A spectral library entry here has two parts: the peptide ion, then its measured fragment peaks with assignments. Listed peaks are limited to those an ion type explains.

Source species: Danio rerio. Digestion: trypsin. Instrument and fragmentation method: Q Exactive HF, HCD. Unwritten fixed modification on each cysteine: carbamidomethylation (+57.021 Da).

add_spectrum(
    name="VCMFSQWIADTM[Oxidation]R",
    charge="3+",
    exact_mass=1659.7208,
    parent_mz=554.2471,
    msms=[(120.081, 12, "Imm-F"), (159.092, 100, "Imm-W"), (175.120, 8, "y1"), (216.098, 4, "internal SQ"), (232.112, 4, "a2"), (251.122, 4, "internal MF-CO"), (260.107, 22, "b2"), (279.119, 2, "internal MF"), (292.081, 7, "internal CM"), (359.204, 20, "y3-CH4SO"), (391.147, 14, "b3"), (402.179, 3, "internal SQW"), (423.203, 18, "y3"), (439.149, 6, "internal CMF"), (474.232, 18, "y4-CH4SO"), (494.207, 3, "internal MFSQ"), (538.227, 26, "y4"), (545.269, 83, "y5-CH4SO"), (591.251, 4, "y5-H2O"), (607.239, 5, "b5-H2O"), (609.267, 84, "y5"), (625.255, 3, "b5"), (658.354, 31, "y6-CH4SO"), (722.350, 22, "y6"), (735.297, 5, "b6-H2O"), (736.283, 4, "b6-NH3"), (753.307, 11, "b6"), (844.434, 12, "y7-CH4SO"), (908.442, 7, "y7"), (922.360, 3, "b7-NH3"), (939.390, 11, "b7")]
)
Certainty: 0.99

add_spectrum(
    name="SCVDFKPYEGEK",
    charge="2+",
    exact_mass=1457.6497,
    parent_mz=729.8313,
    msms=[(120.081, 73, "Imm-F"), (129.103, 38, "y1-H2O"), (147.113, 12, "y1"), (248.070, 78, "b2"), (333.179, 17, "y3"), (462.163, 30, "b4"), (722.336, 100, "y6"), (850.429, 22, "y7"), (997.510, 40, "y8"), (1112.535, 33, "y9")]
)
Certainty: 0.99